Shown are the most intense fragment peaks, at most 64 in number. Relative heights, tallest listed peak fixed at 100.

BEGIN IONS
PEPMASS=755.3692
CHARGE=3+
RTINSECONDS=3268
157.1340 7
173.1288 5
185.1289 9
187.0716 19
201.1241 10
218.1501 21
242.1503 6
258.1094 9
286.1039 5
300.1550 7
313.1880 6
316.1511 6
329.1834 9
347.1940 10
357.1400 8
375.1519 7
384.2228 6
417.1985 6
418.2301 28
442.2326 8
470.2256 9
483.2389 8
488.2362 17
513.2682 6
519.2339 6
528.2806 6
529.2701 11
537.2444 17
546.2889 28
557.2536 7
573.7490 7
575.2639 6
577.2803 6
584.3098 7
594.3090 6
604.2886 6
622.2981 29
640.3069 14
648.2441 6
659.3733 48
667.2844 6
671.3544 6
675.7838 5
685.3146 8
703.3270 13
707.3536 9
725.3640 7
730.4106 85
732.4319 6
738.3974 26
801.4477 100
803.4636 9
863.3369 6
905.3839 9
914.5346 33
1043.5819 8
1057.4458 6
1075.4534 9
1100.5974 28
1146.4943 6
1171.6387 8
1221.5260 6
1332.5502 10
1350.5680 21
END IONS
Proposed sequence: LSDTASQSN[Deamidated]STAGELAALQAEAK
Chance of being right: 95%
Other candidates: none in contention
Modifications: deamidation on N9 | Calculated mass: 2263.0816 Da | Bonds covered: 18 of 22 | Precursor neutral mass: 2263.086 Da | Order not fixed by the main ion series: L1-S2, S8-N9, S10-T11, A22-K23
Marked peaks: 157.13 (int(LA-CO)); 173.13 (a2); 185.13 (int(LA)); 187.07 (int(GE)); 201.12 (b2); 218.15 (y2); 242.15 (int(LQ)); 258.11 (int(AGE)); 300.16 (int(GEL)); 313.19 (int(ALQ)); 316.15 (b3); 329.18 (y3-H2O); 347.19 (y3); 375.15 (int(SDTA)); 384.22 (int(AALQ)); 417.20 (b4); 418.23 (y4); 442.23 (int(LQAE)); 470.23 (b5-H2O); 488.24 (b5); 528.28 (y5-H2O); 546.29 (y5); 557.25 (b6-H2O); 575.26 (b6); 659.37 (y6); 671.35 (y14-H2O^2); 685.31 (b7-H2O); 703.33 (b7); 730.41 (y7); 801.45 (y8); 905.38 (b9); 914.53 (y9); 1043.58 (y10); 1075.45 (b11-H2O); 1100.60 (y11); 1146.49 (b12-H2O); 1171.64 (y12); 1221.53 (b13); 1332.55 (b14-H2O); 1350.57 (b14)

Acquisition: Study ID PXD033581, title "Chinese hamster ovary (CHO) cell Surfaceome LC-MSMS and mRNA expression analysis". Sample origin: Cricetulus griseus. Proteolytic enzyme: trypsin. The instrument used was Q Exactive HF-X.